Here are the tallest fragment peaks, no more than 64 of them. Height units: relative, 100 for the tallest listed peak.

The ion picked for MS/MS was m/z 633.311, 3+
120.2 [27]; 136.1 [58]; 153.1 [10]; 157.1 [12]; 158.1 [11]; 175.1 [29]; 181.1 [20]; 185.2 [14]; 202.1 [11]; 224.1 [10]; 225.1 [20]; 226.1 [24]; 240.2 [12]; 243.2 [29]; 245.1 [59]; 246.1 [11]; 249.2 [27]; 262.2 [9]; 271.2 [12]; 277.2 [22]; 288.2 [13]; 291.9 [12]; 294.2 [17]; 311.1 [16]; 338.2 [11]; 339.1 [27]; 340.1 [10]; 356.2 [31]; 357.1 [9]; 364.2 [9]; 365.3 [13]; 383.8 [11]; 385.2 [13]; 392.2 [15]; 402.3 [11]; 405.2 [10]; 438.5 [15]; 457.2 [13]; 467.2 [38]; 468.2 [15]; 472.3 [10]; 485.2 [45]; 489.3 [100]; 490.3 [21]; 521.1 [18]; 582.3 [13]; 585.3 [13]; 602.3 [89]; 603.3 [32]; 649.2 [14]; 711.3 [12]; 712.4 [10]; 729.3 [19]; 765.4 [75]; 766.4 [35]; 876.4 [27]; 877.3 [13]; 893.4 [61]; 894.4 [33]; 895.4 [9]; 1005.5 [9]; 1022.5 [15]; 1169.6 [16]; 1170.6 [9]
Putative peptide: QNLEPM[Oxidation]FEQYISNLR
Assignment confidence: 99%
Elemental formula: C83H128N22O27S | Monoisotopic mass: 1896.9040 Da | Intensity explained: 77% | Cleavages seen: 13 of 14 | Order not shown by the fragments: Q1-N2
Peak assignments:
120.2 [27] imm(F); 136.1 [58] imm(Y); 153.1 [10] n/a; 157.1 [12] y1-H2O; 158.1 [11] n/a; 175.1 [29] y1; 181.1 [20] n/a; 185.2 [14] n/a; 202.1 [11] n/a; 224.1 [10] n/a; 225.1 [20] b2-H2O; 226.1 [24] b2-NH3; 240.2 [12] n/a; 243.2 [29] b2; 245.1 [59] y4^2; 246.1 [11] n/a; 249.2 [27] n/a; 262.2 [9] n/a; 271.2 [12] y2-NH3; 277.2 [22] n/a; 288.2 [13] y2; 291.9 [12] n/a; 294.2 [17] n/a; 311.1 [16] n/a; 338.2 [11] b3-H2O; 339.1 [27] b3-NH3; 340.1 [10] n/a; 356.2 [31] b3; 357.1 [9] b3+i; 364.2 [9] n/a; 365.3 [13] n/a; 383.8 [11] n/a; 385.2 [13] y3-NH3; 392.2 [15] n/a; 402.3 [11] y3; 405.2 [10] n/a; 438.5 [15] n/a; 457.2 [13] a4; 467.2 [38] b4-H2O; 468.2 [15] b4-H2O+i; 472.3 [10] y4-NH3; 485.2 [45] b4; 489.3 [100] y4; 490.3 [21] y4+i; 521.1 [18] n/a; 582.3 [13] b5; 585.3 [13] y9^2 or y5-NH3; 602.3 [89] y5; 603.3 [32] y5+i; 649.2 [14] n/a; 711.3 [12] b6-H2O; 712.4 [10] n/a; 729.3 [19] b6; 765.4 [75] y6; 766.4 [35] y6+i; 876.4 [27] b7; 877.3 [13] b7+i; 893.4 [61] y7; 894.4 [33] y7+i; 895.4 [9] n/a; 1005.5 [9] b8; 1022.5 [15] y8; 1169.6 [16] y9; 1170.6 [9] y9+i

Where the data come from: organism=Mus musculus. Which instrument? Orbitrap Fusion Lumos. Expect fragment mass errors of up to 0.5 m/z.